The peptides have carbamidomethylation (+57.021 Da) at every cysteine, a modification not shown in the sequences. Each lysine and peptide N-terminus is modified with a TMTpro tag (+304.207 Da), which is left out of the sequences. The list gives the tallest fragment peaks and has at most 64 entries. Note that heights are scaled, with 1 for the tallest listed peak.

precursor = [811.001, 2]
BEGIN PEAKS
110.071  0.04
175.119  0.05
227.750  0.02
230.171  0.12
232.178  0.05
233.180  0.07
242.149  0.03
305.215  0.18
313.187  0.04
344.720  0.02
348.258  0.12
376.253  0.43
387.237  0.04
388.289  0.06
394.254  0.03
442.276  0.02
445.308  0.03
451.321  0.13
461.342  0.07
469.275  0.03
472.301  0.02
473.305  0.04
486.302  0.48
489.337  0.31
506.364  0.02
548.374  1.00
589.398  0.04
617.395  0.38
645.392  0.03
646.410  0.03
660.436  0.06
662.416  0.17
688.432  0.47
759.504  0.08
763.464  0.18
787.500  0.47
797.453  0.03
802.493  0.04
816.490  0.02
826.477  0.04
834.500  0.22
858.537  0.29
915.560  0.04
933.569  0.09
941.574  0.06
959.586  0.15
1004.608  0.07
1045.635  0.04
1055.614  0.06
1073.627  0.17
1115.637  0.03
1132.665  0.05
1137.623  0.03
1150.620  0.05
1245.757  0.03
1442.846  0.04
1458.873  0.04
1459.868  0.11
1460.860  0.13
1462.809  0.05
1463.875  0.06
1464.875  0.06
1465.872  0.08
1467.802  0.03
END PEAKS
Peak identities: 451.321 (y1); 548.374 (y2); 662.416 (y3); 763.464 (y4); 834.500 (y5); 933.569 (y6); 1004.608 (y7); 1132.665 (y8); 1245.757 (y9); 376.253 (b1); 489.337 (b2); 617.395 (b3); 688.432 (b4); 787.500 (b5); 858.537 (b6); 959.586 (b7); 1073.627 (b8); 645.392 (y3-NH3); 816.490 (y5-H2O); 915.560 (y6-H2O); 1115.637 (y8-NH3); 941.574 (b7-H2O); 1055.614 (b8-H2O); 348.258 (a1); 461.342 (a2); 589.398 (a3); 660.436 (a4); 759.504 (a5); 1045.635 (a8); 802.493 (precursor-NH3++); 242.149 (int. IQ); 313.187 (int. IQA); 305.215 (whole tag)
Assignment: AIQAVATNPK
Confidence in the match: 0.99
Other possibilities: none
Modifications: only the fixed ones
Chemical formula: C60[13C]14H127N15[15N]4O20
Calculated monoisotopic mass: 1619.9856 Da
Explained intensity: 74%
Bond coverage: 9 of 9
Protein match: U3 small nucleolar RNA-associated protein 25 homolog (UTP25, Q68CQ4)
Protein positions: 202-211
Order not shown by the fragments: none

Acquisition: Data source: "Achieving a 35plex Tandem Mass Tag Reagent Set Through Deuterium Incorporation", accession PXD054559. Origin (species): Homo sapiens. Cell lysis in 8 M urea/EPPS, reduction (TCEP), alkylation (iodoacetamide), chloroform-methanol precipitation, Lys-C/trypsin digestion, TMTpro/TMTproD labelling with bridge channel, pooling, Sep-Pak desalting; Orbitrap Exploris 480 / Eclipse LC-MS/MS. Experimental condition: material: cells. Cleavage enzyme: trypsin. The method of fragmentation was HCD.